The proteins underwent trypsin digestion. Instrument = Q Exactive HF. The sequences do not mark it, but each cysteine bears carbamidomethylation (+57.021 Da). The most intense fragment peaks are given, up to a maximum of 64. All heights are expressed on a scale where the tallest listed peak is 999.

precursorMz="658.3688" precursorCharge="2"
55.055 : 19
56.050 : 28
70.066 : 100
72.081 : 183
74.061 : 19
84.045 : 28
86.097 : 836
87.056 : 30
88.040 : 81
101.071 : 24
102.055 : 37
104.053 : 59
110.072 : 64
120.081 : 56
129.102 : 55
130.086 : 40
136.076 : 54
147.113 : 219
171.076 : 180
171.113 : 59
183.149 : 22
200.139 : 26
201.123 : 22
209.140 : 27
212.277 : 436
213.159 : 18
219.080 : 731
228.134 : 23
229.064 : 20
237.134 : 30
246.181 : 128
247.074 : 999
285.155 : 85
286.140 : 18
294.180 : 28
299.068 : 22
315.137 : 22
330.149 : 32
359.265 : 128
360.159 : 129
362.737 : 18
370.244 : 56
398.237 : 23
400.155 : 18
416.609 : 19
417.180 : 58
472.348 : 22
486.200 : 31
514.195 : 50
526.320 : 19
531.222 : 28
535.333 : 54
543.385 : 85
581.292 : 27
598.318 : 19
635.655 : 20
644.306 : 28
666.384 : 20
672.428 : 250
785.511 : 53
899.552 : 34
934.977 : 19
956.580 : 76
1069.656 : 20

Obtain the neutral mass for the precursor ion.
Take the m/z, subtract 1.00728, multiply what remains by 2, and you get 1314.723 Da.

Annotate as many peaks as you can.
147.113 y_1, 246.181 y_2, 359.265 y_3, 472.348 y_4, 543.385 y_5, 672.428 y_6, 785.511 y_7, 899.552 y_8, 956.580 y_9, 1069.656 y_10, 535.333 y_10²⁺, 247.074 b_2, 360.159 b_3, 417.180 b_4, 531.222 b_5, 644.306 b_6, 129.102 y_1-H2O, 130.086 y_1-NH3, 229.064 b_2-H2O, 514.195 b_5-NH3, 88.040 a_1, 219.080 a_2, 171.113 internal LG, 200.139 internal NI-CO, 213.159 internal LV, 228.134 internal NI, 285.155 internal LGN, 398.237 internal LGNI, 72.081 Imm-V, 84.045 Imm-E-H2O, 86.097 Imm-L/I, 87.056 Imm-N, 102.055 Imm-E, 104.053 Imm-M

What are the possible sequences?
DMLGNIEALLVK
Posterior probability: 99%

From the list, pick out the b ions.
b2, b3, b4, b5 and b6.

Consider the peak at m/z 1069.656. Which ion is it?
The peak at m/z 1069.656 comes from y_10, that is, the last 10 residues (LGNIEALLVK), charge 1+.

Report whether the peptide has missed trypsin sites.
Missed cleavages: none.